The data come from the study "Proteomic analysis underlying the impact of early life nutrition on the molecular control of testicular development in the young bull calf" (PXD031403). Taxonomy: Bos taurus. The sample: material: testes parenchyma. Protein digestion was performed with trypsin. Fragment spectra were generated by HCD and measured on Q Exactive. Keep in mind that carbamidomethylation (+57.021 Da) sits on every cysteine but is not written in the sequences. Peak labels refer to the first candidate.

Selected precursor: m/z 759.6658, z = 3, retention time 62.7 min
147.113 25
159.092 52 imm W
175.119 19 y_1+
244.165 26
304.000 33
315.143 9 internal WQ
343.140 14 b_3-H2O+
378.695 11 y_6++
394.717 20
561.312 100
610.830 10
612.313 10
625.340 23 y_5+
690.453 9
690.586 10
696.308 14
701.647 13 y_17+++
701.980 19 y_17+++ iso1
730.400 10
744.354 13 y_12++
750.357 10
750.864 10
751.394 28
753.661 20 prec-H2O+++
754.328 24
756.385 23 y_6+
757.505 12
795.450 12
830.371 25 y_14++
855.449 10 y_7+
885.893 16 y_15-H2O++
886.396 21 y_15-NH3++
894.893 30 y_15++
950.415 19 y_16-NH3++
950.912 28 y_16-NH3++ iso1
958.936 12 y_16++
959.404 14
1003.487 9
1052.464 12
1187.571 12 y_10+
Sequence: SSWQEGDHYTCAVMHEALR, probability 99%
PTMs: only the fixed ones; Formula: C96H141N29O32S2; Explained intensity: 49%; Bond coverage: 10 of 18; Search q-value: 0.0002; Observed mass: 2275.976 Da